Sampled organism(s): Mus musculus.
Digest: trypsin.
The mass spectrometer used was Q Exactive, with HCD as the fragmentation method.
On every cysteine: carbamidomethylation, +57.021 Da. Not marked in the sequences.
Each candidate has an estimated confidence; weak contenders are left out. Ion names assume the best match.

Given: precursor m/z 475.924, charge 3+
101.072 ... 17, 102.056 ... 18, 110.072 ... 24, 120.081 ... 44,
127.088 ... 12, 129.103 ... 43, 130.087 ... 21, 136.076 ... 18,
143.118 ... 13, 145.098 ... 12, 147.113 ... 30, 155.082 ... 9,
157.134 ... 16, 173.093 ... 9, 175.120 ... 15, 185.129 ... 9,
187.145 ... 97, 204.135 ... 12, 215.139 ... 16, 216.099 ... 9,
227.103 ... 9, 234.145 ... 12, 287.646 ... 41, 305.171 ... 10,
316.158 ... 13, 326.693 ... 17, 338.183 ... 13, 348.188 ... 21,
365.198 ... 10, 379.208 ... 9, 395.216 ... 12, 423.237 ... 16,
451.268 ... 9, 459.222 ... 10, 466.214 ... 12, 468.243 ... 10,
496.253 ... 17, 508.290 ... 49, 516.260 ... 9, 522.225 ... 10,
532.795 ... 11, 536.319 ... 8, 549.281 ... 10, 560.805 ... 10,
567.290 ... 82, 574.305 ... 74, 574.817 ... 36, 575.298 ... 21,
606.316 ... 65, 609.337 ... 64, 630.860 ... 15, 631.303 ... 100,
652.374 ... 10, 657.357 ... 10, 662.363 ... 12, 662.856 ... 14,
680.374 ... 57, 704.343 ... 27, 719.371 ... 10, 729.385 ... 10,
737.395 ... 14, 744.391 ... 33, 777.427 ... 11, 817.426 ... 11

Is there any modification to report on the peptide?
Yes. The peptide carries the following: oxidation on M3.

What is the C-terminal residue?
Arginine, i.e. R.

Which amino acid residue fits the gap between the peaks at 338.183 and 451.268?
The gap equals 113.085 and corresponds to leucine or isoleucine (L/I), which has a residue mass of 113.084.

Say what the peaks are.
102.056 is immonium E; 136.076 is immonium Y; 175.120 is y1+; 187.145 is a2+; 215.139 is b2+; 305.171 is y5++; 338.183 is y2+; 451.268 is y3+; 508.290 is y4+; 532.795 is y9++; 606.316 is y10++; 609.337 is y5+; 630.860 is y11-CH4SO++; 662.856 is y11++; 704.343 is b6+; 817.426 is b7+

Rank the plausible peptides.
1. TLM[+15.9949]REGITGLYR	99%

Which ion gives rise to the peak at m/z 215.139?
m/z 215.139 is assigned as b2+, that is, the first 2 residues (TL), charge 1+.

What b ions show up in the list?
b2, b6 and b7.

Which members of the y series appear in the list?
y1, y2, y3, y4, y5, y9, y10 and y11.